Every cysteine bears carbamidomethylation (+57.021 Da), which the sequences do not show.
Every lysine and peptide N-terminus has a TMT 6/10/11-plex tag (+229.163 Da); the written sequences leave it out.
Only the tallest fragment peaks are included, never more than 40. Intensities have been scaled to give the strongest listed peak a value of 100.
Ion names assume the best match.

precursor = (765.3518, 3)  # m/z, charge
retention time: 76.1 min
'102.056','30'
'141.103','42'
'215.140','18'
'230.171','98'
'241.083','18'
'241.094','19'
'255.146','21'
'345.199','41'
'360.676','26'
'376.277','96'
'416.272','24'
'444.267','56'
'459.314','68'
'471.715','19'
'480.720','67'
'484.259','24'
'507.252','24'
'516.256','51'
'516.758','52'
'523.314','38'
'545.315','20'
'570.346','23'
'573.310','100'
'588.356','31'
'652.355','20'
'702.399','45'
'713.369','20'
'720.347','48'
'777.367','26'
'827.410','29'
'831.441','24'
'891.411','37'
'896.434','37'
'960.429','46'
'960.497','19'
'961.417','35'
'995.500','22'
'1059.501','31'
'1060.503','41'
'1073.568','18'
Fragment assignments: 376.28 (y1 +K), 523.31 (y2 +M[+15.9949]), 652.36 (y3 +E), 345.20 (b1 +D), 444.27 (b2 +V), 573.31 (b3 +E), 720.35 (b4 +M[+15.9949]), 777.37 (b5 +G), 891.41 (b6 +N), 459.31 (y2-CH4SO), 588.36 (y3-CH4SO), 702.40 (y4-CH4SO), 831.44 (y5-CH4SO), 1073.57 (y7-CH4SO), 713.37 (b5-CH4SO), 827.41 (b6-CH4SO), 960.43 (b7-H3PO4), 1059.50 (b8-H3PO4), 416.27 (a2), 545.32 (a3), 102.06 (imm. E), 230.17 (whole tag)
Interpretation: DVEM[+15.9949]GNS[+79.9663]VIEENEM[+15.9949]K, near certain, 99%
Mods: oxidation on M4, phosphorylation on S7 and oxidation on M14
Molecular formula: C85[13C]8H155N20[15N]2O38PS2
Monoisotopic mass: 2293.0261 Da
Share of listed intensity explained: 63%
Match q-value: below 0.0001
Order not shown by the fragments: S7-N12

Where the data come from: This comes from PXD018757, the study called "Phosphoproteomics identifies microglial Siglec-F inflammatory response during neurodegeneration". Organism(s): Mus musculus. Sample details: method: TMT labelled, phosphopeptide enrichment, LC-MS/MS. Proteolytic enzyme: trypsin. Fragmentation technique: HCD.